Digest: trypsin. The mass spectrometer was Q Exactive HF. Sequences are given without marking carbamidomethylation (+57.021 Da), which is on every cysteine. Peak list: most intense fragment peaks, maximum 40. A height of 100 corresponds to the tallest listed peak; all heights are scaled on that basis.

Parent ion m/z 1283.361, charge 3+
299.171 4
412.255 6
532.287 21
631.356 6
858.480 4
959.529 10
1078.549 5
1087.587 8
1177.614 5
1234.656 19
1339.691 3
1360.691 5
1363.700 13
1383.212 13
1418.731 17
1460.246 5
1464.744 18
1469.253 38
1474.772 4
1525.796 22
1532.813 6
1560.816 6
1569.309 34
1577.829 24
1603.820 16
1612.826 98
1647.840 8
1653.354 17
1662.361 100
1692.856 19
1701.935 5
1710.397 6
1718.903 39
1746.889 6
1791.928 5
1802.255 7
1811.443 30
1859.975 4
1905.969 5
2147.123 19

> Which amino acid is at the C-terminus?
That is arginine (R).

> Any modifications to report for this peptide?
No, there is none to report.

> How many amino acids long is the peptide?
35 residues in total.

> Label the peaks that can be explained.
ion	m/z
int. IGQ	299.171
b4+	412.255
y4+	532.287
y5+	631.356
y7+	858.480
y8+	959.529
y9+	1087.587
y10+	1234.656
y23++	1339.691
y11+	1363.700
y24++	1383.212
y25++	1418.731
y26-H2O++	1460.246
y12+	1464.744
y26++	1469.253
y27++	1525.796
y28++	1569.309
y13+	1577.829
y29-H2O++	1603.820
y29++	1612.826
y30-H2O++	1653.354
y30++	1662.361
y14+	1692.856
b16+	1701.935
y31-NH3++	1710.397
y31++	1718.903
y15+	1791.928
y33++	1811.443
y16+	1905.969
y19+	2147.123

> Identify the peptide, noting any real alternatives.
LIGQIVSSITASLRFDGALNVDLTEFQTNLVPYPR
Est. probability: 0.99

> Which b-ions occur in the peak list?
b4 and b16.

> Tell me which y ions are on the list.
y4, y5, y7, y8, y9, y10, y11, y12, y13, y14, y15, y16, y19, y23, y24, y25, y26, y27, y28, y29, y30, y31 and y33.

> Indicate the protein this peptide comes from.
Tubulin alpha-3 chain (TUBA3, Q32KN8), residues 230 to 264; it is shared, with other genes numbering 5.